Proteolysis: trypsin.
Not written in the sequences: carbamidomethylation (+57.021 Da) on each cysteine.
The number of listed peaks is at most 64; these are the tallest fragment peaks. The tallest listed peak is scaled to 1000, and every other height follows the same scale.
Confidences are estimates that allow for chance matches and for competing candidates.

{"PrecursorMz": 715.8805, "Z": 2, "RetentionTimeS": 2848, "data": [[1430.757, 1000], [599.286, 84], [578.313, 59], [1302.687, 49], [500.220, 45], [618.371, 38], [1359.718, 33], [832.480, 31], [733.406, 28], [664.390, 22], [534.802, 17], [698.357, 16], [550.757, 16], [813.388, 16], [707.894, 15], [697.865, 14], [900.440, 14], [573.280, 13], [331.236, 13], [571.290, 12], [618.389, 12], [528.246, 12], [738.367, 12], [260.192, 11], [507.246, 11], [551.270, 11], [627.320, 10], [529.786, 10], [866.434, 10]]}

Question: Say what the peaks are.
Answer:
260.19  y2
331.24  y3
618.39  y6
733.41  y7
832.48  y8
534.80  y10(2+)
578.31  y11(2+)
1302.69  y12
1359.72  y13
500.22  b5
599.29  b6
698.36  b7
813.39  b8
507.25  b10(2+)
1430.76  precursor

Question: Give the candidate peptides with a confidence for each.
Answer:
- AGFSHVVDSLSAIK (near certain, 99%)